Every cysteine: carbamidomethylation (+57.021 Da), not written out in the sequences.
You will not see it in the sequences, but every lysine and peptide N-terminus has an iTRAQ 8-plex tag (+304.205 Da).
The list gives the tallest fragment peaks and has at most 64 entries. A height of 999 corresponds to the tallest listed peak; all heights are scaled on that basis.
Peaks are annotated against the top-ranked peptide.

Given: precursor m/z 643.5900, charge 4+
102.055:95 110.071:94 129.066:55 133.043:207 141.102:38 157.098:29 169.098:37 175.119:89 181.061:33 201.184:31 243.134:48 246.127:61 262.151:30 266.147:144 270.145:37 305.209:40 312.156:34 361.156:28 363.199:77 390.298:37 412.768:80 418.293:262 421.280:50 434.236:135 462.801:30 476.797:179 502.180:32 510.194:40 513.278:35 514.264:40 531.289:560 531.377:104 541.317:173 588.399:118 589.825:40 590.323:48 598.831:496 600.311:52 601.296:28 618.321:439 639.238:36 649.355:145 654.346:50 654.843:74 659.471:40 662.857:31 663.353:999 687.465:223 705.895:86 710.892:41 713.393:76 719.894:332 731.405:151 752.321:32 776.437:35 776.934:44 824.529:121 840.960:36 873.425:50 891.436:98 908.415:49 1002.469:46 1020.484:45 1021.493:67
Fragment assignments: 663.353: b9++; 531.289: y5; 598.831: b8++; 618.321: y6; 719.894: b10++; 418.293: b1; 687.465: b4; 133.043: Imm-C(cam); 476.797: b6++; 541.317: b7++; 731.405: y7; 266.147: y5++; 434.236: y4; 824.529: b5; 588.399: b3; 531.377: b2; 891.436: y8; 102.055: Imm-E; 110.071: Imm-H; 175.119: y1; 412.768: b5++; 363.199: y3; 713.393: y7-H2O; 654.843: b9-NH3++; 600.311: y6-H2O; 654.346: b9-H2O++; 873.425: y8-H2O; 243.134: int EL; 590.323: b8-NH3++; 1002.469: y9-H2O; 1020.484: y9; 776.934: b11++ isotope; 710.892: b10-H2O++; 510.194: int HQED; 514.264: y5-NH3; 659.471: a4; 305.209: cleaved tag; 589.825: b8-H2O++; 141.102: int PA-CO; 169.098: int PA; 390.298: a1; 270.145: int PAT; 840.960: b12++; 776.437: b11++; 513.278: y5-H2O; 502.180: int QEDE; 262.151: y2; 157.098: int GV; 601.296: y6-NH3; 361.156: int CLS
Proposed sequence: IIGVHQEDELLECLSPATSR (0.99)
Calculated monoisotopic mass: 2570.3317 Da | Mass error: -0.3 ppm | Share of listed intensity explained: 90% | Bonds covered: 19 of 19 | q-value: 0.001 | Protein match: Ubiquitin carboxyl-terminal hydrolase 7 (Usp7, Q4VSI4) | Neutral mass: 2570.331 Da | Stretches of unproven order: none

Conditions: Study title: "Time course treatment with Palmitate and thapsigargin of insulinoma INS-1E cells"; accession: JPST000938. Sample: Rattus rattus. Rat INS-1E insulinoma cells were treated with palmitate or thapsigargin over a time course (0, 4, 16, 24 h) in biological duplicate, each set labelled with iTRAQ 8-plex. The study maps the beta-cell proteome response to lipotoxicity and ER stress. Experimental condition: material: INS-1E insulinoma cells; strain: INS-1E. The digestion used trypsin. The peptide ions were fragmented by HCD; the mass spectrometer was LTQ Orbitrap Velos.